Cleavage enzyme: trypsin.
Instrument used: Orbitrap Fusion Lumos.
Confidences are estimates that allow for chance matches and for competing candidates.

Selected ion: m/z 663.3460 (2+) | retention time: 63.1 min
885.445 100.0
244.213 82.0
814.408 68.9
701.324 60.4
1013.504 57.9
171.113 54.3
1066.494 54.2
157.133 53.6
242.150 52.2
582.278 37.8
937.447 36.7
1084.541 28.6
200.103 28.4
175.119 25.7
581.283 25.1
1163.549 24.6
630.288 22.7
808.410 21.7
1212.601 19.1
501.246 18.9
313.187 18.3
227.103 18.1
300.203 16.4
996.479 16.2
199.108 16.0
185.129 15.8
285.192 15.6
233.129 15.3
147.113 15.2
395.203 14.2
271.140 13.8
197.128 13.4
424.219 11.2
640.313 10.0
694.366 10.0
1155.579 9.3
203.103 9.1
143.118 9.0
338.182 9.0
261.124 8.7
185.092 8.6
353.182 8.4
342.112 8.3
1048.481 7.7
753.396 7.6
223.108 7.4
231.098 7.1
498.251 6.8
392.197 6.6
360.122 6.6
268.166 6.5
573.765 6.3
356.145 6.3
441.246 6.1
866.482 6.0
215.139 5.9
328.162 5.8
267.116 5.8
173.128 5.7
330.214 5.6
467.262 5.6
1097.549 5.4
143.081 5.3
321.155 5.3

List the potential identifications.
* LGAAQALAEYYR 99%

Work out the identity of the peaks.
175.119: y1, 338.182: y2, 501.246: y3, 630.288: y4, 701.324: y5, 814.408: y6, 885.445: y7, 1013.504: y8, 1084.541: y9, 1155.579: y10, 1212.601: y11, 171.113: b2, 242.150: b3, 313.187: b4, 441.246: b5, 321.155: y2-NH3, 996.479: y8-NH3, 498.251: y8-H2O^2, 424.219: b5-NH3, 143.118: a2, 285.192: a4, 143.081: internal AA, 157.133: internal AL-CO, 185.129: internal AL, 200.103: internal AQ, 271.140: internal AAQ, 328.162: internal GAAQ
Likely also present: YPEENLWGYR (2+, m/z 663.81): 261.124: b2, 395.203: y3, 581.283: y4, 694.366: y5, 808.410: y6, 937.447: y7, 1066.494: y8, 1163.549: y9